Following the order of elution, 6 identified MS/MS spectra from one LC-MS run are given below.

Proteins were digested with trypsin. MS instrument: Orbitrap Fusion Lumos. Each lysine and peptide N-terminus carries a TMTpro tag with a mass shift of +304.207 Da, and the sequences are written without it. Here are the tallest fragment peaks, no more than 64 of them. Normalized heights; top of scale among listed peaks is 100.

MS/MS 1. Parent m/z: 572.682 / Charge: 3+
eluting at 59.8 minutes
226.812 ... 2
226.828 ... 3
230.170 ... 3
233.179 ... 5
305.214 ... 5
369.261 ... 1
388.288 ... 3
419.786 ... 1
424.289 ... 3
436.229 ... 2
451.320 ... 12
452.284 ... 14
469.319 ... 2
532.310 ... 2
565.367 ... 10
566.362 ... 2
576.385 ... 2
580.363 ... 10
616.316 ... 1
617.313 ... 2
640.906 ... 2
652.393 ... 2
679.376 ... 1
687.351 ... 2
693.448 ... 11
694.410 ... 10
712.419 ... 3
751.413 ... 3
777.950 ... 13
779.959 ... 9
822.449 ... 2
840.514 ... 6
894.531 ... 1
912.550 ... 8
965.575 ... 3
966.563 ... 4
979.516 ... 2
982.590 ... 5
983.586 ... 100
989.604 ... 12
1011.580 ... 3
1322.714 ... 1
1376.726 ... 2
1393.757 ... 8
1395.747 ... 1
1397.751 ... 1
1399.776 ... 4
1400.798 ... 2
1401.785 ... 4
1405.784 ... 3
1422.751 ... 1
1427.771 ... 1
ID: KTVLTEFNR - 0.90
PTMs: only the fixed ones
Calculated monoisotopic mass: 1715.0227 Da
Ions assigned:
ion	m/z
y3 +FNR	436.229
y8	979.516
b1^2 +K	369.261
b2^2 +T	419.786
b3^2 +V	469.319
b5^2 +LT	576.385
b6^2 +E	640.906
cleaved tag	305.214

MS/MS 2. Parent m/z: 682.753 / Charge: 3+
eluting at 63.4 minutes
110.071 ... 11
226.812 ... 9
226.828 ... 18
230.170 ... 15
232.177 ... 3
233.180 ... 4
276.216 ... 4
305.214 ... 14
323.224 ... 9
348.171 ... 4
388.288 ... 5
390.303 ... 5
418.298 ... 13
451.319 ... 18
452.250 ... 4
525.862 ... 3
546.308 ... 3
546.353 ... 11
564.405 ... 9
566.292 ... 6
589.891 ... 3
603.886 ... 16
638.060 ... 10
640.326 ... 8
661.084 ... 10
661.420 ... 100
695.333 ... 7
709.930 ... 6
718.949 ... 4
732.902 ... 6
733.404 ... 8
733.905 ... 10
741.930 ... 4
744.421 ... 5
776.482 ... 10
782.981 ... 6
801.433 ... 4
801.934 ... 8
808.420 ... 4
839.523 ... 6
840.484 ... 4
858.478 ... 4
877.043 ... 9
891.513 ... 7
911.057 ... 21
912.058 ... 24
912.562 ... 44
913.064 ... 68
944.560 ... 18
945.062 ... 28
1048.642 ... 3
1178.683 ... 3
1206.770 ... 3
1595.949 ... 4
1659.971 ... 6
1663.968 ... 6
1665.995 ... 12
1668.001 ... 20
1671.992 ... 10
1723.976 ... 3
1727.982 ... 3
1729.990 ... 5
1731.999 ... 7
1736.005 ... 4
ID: LQLKDEM[Oxidation]LK - 0.90
PTMs: oxidation on M7
Calculated monoisotopic mass: 2045.2376 Da
Ions assigned:
ion	m/z
y1 +K	451.319
y2 +L	564.405
y4 +EM[Oxidation]	840.484
b1 +L	418.298
b2 +Q	546.353
b5 +LKD	1206.770
b5^2	603.886
b7^2 +EM[Oxidation]	741.930
b8 +L	1595.949
y4-64	776.482
y5-64	891.513
b7-17^2	733.404
a1	390.303
parent-64^3	661.420
cleaved tag	305.214
b7-17^2 13C	733.905

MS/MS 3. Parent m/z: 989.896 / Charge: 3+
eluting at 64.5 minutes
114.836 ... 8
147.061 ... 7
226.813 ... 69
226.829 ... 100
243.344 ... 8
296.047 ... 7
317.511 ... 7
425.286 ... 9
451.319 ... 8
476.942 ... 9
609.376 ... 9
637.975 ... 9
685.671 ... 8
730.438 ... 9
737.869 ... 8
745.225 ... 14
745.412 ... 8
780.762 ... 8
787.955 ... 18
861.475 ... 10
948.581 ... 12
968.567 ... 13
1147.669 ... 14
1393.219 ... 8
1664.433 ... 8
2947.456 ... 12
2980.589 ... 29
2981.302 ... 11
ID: KIETHLEDM[Oxidation]VAQANAQLK - 0.90
PTMs: oxidation on M9
Calculated monoisotopic mass: 2966.6681 Da
Ions assigned:
ion	m/z
y1 +K	451.319
y6	948.581
y8 +AQ	1147.669
b5^2	609.376
b7^2 +LE	730.438
b8^2 +D	787.955
b9^2 +M[Oxidation]	861.475
parent-64^3	968.567

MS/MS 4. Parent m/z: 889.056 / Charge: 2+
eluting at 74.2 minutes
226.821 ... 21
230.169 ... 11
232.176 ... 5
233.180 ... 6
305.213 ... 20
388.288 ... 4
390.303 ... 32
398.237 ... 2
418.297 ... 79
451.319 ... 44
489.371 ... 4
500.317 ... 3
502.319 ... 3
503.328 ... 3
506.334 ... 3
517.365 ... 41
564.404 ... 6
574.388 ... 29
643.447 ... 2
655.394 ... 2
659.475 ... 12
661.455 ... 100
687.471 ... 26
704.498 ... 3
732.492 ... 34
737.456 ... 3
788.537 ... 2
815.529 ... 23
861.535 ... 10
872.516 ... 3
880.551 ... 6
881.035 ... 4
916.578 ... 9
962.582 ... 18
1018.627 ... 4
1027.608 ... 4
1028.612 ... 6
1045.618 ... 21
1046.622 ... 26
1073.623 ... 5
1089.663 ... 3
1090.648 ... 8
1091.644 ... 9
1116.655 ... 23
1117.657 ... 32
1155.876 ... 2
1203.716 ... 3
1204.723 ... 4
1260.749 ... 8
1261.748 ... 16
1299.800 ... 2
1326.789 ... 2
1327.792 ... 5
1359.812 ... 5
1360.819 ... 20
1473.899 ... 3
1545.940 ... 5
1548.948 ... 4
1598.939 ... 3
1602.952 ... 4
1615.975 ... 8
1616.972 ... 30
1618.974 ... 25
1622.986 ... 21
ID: IVGLQTEAPLK - 0.99
PTMs: only the fixed ones
Calculated monoisotopic mass: 1776.1006 Da
Ions assigned:
ion	m/z
y1 +K	451.319
y2 +L	564.404
y3 +P	661.455
y4 +A	732.492
y5 +E	861.535
y6 +T	962.582
y7 +Q	1090.648
y8 +L	1203.716
y9 +G	1260.749
y10 +V	1359.812
b1 +I	418.297
b2 +V	517.365
b3 +G	574.388
b4 +L	687.471
b5 +Q	815.529
b6 +T	916.578
b7 +E	1045.618
b8 +A	1116.655
b10 +PL	1326.789
y3-18	643.447
y7-17	1073.623
b7-18	1027.608
a1	390.303
a2	489.371
a4	659.475
int(VGLQ)	398.237
cleaved tag	305.213
b7 13C	1046.622
y7 13C	1091.644
y8 13C	1204.723

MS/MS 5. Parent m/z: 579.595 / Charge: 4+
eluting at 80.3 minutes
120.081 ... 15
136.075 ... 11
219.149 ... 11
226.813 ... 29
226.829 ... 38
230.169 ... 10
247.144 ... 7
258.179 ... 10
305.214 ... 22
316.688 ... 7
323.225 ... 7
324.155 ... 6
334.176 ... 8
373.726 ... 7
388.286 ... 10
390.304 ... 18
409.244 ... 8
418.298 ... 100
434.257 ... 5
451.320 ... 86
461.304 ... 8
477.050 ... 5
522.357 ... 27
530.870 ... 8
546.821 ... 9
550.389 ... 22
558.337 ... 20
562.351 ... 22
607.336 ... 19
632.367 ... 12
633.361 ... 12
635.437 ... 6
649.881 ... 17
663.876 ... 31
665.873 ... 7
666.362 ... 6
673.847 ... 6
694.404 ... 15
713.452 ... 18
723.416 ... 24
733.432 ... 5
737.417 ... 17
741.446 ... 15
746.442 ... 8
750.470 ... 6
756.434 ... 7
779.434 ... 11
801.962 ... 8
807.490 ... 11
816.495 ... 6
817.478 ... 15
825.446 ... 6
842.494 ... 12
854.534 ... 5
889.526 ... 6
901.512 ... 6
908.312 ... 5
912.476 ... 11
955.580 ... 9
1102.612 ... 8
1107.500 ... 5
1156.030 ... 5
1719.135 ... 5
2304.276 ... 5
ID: IPPELLQQHLEYVK - 0.99
PTMs: only the fixed ones
Calculated monoisotopic mass: 2314.3546 Da
Ions assigned:
ion	m/z
y1 +K	451.320
y2 +V	550.389
y3 +Y	713.452
y4 +E	842.494
y5 +L	955.580
y6^2 +H	546.821
y13^3	633.361
b1 +I	418.298
b4 +PPE	741.446
b5 +L	854.534
b11^2	801.962
y8-18^2	665.873
y8-17^2	666.362
a1	390.304
int(PPE)	324.155
imm Y	136.075
cleaved tag	305.214

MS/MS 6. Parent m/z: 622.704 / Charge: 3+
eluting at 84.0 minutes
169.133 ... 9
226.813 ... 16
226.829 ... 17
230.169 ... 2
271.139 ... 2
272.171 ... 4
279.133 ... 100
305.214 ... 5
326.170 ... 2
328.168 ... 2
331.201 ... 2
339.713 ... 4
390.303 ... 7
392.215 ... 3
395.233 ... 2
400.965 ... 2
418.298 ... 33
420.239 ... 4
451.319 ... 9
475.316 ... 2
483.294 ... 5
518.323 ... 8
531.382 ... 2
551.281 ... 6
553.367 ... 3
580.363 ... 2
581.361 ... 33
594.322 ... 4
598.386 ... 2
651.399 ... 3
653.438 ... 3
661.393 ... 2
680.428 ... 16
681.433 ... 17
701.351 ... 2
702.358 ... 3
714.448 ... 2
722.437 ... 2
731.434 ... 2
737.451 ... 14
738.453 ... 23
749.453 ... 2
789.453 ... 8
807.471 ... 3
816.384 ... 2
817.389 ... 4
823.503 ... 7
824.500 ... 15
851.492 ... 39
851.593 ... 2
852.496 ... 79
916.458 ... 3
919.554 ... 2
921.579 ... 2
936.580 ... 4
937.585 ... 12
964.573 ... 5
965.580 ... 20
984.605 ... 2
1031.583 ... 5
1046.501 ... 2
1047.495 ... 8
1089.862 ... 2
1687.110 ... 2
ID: IGWQLELAAEK - 0.90
PTMs: only the fixed ones
Calculated monoisotopic mass: 1865.0908 Da
Ions assigned:
ion	m/z
y1 +K	451.319
y2 +E	580.363
y3 +A	651.399
y4 +A	722.437
y6 +EL	964.573
b1 +I	418.298
b2 +G	475.316
b3 +W	661.393
b4 +Q	789.453
b6 +LE	1031.583
a1	390.303
cleaved tag	305.214